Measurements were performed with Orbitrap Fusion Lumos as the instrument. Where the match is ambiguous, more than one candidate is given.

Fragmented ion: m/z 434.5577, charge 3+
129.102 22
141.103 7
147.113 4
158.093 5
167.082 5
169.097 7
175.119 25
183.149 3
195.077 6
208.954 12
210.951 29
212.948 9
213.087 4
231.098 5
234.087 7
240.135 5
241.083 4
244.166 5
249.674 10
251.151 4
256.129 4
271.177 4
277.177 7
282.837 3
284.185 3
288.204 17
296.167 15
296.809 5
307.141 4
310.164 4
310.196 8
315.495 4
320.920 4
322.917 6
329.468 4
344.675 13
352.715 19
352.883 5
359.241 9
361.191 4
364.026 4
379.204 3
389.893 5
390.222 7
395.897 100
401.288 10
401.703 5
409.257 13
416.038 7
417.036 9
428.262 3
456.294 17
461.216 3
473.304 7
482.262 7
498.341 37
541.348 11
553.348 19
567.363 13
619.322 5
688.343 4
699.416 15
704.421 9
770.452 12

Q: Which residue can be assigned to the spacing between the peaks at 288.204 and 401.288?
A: Spacing 113.084 -> leucine or isoleucine (L/I), residue mass 113.084.

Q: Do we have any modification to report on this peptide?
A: Yes. Mods: phosphorylation on S6.

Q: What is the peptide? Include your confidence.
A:
1. EEKIHS[Phospho]PIIR - high

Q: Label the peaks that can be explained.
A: 498.341 is y4+, 175.119 is y1+, 352.715 is y6-H3PO4++, 288.204 is y2+, 409.257 is y7-H3PO4++, 567.363 is y5-H3PO4+, 401.288 is y3+, 249.674 is y4++, 704.421 is y6-H3PO4+, 473.304 is y8-H3PO4++, 482.262 is b4-H2O+, 619.322 is b5-H2O+, 158.093 is y1-NH3+, 231.098 is a2+, 401.703 is y6++, 310.164 is b5-H2O++, 241.083 is b2-H2O+, 271.177 is y2-NH3+, 284.185 is y5-H3PO4++

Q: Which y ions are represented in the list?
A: y1, y2, y3, y4 and y6.

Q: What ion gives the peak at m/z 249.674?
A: The peak at m/z 249.674 is y4++: the last 4 residues (PIIR), charge 2+.

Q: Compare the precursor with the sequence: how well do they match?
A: With a calculated m/z of 434.5586, the error comes to -2.1 ppm.